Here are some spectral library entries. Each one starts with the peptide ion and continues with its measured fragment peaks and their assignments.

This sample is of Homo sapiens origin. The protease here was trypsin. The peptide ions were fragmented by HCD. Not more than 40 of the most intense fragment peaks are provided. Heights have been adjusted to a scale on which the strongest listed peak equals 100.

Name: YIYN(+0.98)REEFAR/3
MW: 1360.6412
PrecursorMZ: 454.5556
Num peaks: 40
102.055 10 imm. E
110.071 9
115.087 4
119.049 5
120.081 24 imm. F
129.102 18
130.087 5
136.076 100 imm. Y
137.116 11
147.113 7
155.127 3
158.093 6 y1-17
159.076 3
159.091 6
173.128 4
175.119 20 y1
178.053 3
197.128 4
201.087 3
201.124 7
215.139 4
239.089 18
249.159 26 a2
258.143 3
274.187 10
393.224 4 y3
404.209 16 y6^2+
461.722 25 y7^2+
522.265 4 y4
534.742 6 y8-17^2+
543.253 31 y8^2+
591.282 3 y9-17^2+
592.282 5
599.796 6 y9^2+
600.301 6 y9^2+ isotope
651.308 8 y5
693.282 4
790.378 3 y6-17
905.412 4 y7-17
911.388 3
How sure: 99%

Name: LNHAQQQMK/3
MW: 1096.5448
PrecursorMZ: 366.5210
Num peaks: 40
84.045 22 imm. Q-17
84.081 34 imm. K-17
86.097 100 imm. L/I
87.056 3 imm. N
101.071 11 imm. Q
104.053 9 imm. M
110.071 30 imm. H
112.087 4
129.102 27 y1-18
130.086 16 y1-17
147.112 20 y1
175.119 9
224.114 4 int. NH-28
227.131 6
235.082 14
240.097 5
252.109 24 int. NH
278.152 9 y2
323.144 6 int. NHA
350.164 5
356.166 5
356.701 7
360.165 5
388.201 5 y3-18
389.183 6 y3-17
427.203 4 y7-17^2+
435.714 6 y7^2+
436.220 7
440.709 3
466.707 3
467.197 7
475.711 12
484.224 13 y8-17^2+
492.736 11 y8^2+
517.246 6 y4-17
536.776 3
645.307 3 y5-17
662.327 3 y5
716.340 4 y6-17
733.366 13 y6
How sure: 99%

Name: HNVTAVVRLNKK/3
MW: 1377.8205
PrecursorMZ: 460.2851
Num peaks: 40
110.073 100 imm. H
129.104 39 y1-18
130.088 22 y1-17
147.114 30 y1
167.057 7
186.125 24 int. NV-28
207.090 11
214.120 10 int. NV
225.045 7
235.084 9 b2-17
239.096 11
252.111 42 b2
283.029 7
299.065 8
333.170 12 b3-18
351.181 12 b3
448.607 10
448.938 10
454.280 32 precursor-18^3+
454.613 41 precursor-17^3+
506.326 6 y9-17^2+
514.836 15 y9^2+
523.266 9 b5
552.823 10 b10^2+
564.372 25 y10^2+
608.862 7
612.399 8
612.885 7 y11-17^2+
616.871 27 b11^2+
621.393 32 y11^2+
625.878 19
710.475 7
757.512 7 y6
781.516 8
856.580 8 y7
882.563 19
927.615 13 y8
981.627 13
1028.667 18 y9
1095.674 15
How sure: 99%